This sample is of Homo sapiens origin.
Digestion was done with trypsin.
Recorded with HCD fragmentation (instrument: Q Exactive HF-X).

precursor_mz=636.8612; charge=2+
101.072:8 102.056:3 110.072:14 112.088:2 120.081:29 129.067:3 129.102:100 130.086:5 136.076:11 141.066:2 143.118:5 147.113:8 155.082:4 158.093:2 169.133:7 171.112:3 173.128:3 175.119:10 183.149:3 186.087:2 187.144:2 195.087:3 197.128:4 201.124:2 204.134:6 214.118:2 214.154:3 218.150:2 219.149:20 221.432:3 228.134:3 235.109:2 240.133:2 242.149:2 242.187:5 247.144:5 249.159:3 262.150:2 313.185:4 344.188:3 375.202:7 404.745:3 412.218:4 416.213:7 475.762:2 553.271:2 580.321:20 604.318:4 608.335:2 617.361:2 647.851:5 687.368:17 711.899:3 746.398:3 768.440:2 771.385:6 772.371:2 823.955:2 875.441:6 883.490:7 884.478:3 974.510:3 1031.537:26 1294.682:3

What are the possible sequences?
1. IKGVEEEVLTR | 0.99

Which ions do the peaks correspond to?
1031.537	y9
580.321	y10^2+
175.119	y1
875.441	y7
242.187	b2
102.056	Imm-E
746.398	y6
974.510	y8
884.478	b8
158.093	y1-17
112.088	Imm-R-17
617.361	y5

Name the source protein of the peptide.
Coiled-coil domain-containing protein 138 (CCDC138, Q96M89), residues 229 to 239.

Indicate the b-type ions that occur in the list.
b2 and b8.